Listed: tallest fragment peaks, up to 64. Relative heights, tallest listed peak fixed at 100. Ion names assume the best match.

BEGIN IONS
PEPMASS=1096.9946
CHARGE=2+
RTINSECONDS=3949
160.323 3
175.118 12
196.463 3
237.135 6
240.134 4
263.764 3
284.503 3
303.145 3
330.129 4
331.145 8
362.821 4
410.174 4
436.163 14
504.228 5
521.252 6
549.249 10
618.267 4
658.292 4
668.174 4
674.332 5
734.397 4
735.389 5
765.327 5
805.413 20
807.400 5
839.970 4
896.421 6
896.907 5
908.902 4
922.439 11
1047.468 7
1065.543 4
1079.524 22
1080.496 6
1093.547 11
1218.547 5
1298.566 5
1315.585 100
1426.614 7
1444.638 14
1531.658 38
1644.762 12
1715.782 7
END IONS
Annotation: nothing assigned
Peptide candidates: no confident match
Observed mass: 2191.975 Da

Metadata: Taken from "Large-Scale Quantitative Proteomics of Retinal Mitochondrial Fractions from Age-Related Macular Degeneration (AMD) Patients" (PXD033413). Sample origin: Homo sapiens. The sample: material: retinal pigment epithelium, organelle-enriched fraction; clinical group: no AMD (Minnesota Grading System stage 1). Protease: trypsin. Recorded on Orbitrap Fusion Lumos.